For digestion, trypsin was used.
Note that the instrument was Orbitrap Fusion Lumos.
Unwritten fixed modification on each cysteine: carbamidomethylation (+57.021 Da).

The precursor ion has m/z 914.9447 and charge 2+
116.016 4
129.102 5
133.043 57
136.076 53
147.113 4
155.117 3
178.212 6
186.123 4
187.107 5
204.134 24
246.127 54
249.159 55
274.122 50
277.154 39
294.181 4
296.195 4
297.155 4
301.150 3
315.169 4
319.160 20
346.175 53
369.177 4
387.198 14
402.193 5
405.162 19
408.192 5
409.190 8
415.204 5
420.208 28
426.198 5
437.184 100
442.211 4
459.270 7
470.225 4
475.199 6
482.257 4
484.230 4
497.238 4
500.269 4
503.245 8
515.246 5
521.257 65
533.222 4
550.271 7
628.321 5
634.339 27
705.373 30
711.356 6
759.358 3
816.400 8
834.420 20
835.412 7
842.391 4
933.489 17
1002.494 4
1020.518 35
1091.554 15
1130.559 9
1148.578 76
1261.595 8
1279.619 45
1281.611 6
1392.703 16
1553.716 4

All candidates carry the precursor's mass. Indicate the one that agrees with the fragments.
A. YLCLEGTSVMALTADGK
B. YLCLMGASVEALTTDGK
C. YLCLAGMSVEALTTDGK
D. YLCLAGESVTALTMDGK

B: YLCLMGASVEALTTDGK.

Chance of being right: 99%
What each peak is: 147.113 is y1, 204.134 is y2, 319.160 is y3, 420.208 is y4, 521.257 is y5, 634.339 is y6, 705.373 is y7, 834.420 is y8, 933.489 is y9, 1020.518 is y10, 1091.554 is y11, 1148.578 is y12, 1279.619 is y13, 1392.703 is y14, 277.154 is b2, 437.184 is b3, 550.271 is b4, 129.102 is y1-H2O, 186.123 is y2-H2O, 187.107 is y2-NH3, 301.150 is y3-H2O, 503.245 is y5-H2O, 1130.559 is y12-H2O, 249.159 is a2, 409.190 is a3, 246.127 is internal-LC-CO, 274.122 is internal-LC, 405.162 is internal-CLM, 133.043 is imm(C(cam)), 136.076 is imm(Y)